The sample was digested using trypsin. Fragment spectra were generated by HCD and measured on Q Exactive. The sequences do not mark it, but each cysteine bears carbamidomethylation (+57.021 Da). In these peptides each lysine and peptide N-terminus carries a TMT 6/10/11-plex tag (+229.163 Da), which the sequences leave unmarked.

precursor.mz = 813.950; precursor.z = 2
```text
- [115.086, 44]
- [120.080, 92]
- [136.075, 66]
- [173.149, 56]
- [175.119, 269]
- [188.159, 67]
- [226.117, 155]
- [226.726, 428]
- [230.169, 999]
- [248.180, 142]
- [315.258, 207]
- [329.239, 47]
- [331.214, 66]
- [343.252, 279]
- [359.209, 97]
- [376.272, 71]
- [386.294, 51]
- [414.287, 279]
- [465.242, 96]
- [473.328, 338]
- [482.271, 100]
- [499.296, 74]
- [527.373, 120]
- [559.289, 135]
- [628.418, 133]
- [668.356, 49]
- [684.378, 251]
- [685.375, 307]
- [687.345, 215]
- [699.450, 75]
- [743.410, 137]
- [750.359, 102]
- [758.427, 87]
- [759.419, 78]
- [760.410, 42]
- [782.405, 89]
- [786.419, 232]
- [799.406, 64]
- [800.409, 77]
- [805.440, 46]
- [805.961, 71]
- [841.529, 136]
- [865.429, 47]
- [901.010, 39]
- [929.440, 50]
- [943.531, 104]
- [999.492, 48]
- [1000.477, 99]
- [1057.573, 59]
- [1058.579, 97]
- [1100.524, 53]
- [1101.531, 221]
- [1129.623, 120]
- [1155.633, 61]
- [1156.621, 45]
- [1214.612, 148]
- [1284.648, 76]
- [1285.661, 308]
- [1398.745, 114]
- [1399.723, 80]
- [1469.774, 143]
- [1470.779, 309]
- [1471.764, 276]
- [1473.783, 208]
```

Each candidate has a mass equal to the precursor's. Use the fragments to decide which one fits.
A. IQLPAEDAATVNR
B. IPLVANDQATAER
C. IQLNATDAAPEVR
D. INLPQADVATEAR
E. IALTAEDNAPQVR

E

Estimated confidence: very strong, 99%
What each peak is:
  175.12 y1
  499.30 y4
  684.38 y6
  799.41 y7
  999.49 y9
  1100.52 y10
  1284.65 y12
  343.25 b1
  414.29 b2
  527.37 b3
  628.42 b4
  699.45 b5
  943.53 b7
  1057.57 b8
  482.27 y4-NH3
  315.26 a1
  386.29 a2
  805.44 parent-NH3²⁺
  230.17 tag ion